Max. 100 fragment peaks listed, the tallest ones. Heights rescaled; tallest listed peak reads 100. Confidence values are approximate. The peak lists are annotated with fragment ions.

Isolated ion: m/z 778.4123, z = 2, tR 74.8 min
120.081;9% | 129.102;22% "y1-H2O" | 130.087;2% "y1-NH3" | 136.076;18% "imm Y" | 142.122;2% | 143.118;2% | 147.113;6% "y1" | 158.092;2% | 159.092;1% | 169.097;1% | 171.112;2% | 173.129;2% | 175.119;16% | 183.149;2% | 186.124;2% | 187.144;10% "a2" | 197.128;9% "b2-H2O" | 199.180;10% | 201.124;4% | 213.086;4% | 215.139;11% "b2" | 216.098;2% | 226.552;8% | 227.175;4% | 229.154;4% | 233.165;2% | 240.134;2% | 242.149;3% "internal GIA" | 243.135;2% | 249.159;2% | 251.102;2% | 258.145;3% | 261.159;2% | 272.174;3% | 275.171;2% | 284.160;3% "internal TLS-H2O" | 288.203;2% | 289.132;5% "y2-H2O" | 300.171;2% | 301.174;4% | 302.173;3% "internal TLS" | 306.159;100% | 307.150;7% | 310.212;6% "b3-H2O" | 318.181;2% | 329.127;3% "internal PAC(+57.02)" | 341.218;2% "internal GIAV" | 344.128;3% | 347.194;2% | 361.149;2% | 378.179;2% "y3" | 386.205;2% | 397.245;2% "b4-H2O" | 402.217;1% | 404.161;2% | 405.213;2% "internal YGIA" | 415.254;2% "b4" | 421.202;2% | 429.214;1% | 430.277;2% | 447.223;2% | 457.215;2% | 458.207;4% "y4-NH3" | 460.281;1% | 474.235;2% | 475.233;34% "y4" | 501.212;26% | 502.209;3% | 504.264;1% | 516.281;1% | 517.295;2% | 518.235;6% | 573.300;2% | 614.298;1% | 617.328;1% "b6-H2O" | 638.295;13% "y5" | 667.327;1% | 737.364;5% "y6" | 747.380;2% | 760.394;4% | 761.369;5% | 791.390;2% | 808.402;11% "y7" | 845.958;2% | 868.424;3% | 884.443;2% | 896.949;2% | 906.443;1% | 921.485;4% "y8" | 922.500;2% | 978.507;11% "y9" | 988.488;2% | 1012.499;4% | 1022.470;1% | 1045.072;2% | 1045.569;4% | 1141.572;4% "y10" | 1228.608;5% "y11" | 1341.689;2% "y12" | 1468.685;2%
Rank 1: ITLSYGIAVYPAC(+57.02)K (prob. 0.99)
Chemical formula: C72H114N16O20S
Calculated mass: 1554.8116 Da
Precursor mass error: -1.0 ppm
Cleavages seen: 11 of 13
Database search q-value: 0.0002
Neutral mass: 1554.810 Da
Residues the ladder does not order: I1-T2, A12-C13

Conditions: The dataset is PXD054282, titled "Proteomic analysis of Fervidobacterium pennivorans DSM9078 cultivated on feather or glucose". Derived from Fervidobacterium pennivorans DSM 9078. Recorded for this sample: strain: DSM 9078; genome: CP003260. Proteins were digested with trypsin. Which instrument? Orbitrap Exploris 480.